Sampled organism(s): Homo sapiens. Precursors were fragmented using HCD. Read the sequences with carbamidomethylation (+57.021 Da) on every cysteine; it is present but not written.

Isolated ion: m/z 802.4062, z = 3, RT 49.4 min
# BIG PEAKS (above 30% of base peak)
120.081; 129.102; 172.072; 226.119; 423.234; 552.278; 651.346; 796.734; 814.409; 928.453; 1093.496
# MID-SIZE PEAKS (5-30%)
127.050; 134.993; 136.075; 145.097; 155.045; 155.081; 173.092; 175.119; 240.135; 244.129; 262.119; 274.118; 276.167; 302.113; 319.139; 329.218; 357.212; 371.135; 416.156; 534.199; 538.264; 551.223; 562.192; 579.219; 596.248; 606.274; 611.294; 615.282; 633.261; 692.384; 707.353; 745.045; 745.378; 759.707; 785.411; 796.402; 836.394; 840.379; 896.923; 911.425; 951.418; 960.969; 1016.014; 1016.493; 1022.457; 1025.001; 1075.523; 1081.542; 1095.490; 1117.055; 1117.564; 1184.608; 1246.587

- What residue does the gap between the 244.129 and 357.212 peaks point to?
  The observed gap, 113.083, agrees with the residue mass of leucine or isoleucine (L/I), 113.084.

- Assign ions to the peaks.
  707.353 [y6] | 836.394 [y7 +E] | 951.418 [y8 +D] | 1022.457 [y9 +A] | 1093.496 [y10 +A] | 611.294 [y11++ +K] | 840.379 [y15++] | 896.923 [y16++ +L] | 960.969 [y17++ +K] | 1025.001 [y18++ +Q] | 1081.542 [y19++ +L] | 1117.055 [y20++ +A] | 745.045 [y20+++] | 173.092 [b2 +AT] | 244.129 [b3 +A] | 357.212 [b4 +L] | 1184.608 [b11] | 692.384 [b13++ +KA] | 785.411 [b15++ +AD] | 129.102 [y1-H2O] | 1016.493 [y18-NH3++] | 155.081 [b2-H2O] | 226.119 [b3-H2O] | 145.097 [a2] | 329.218 [a4] | 796.402 [parent-H2O+++] | 796.734 [parent-NH3+++] | 745.378 [y20+++ isotope] | 1117.564 [y20++ isotope]

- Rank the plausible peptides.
  ATALQKLEEAEKAADESERGMK [99%]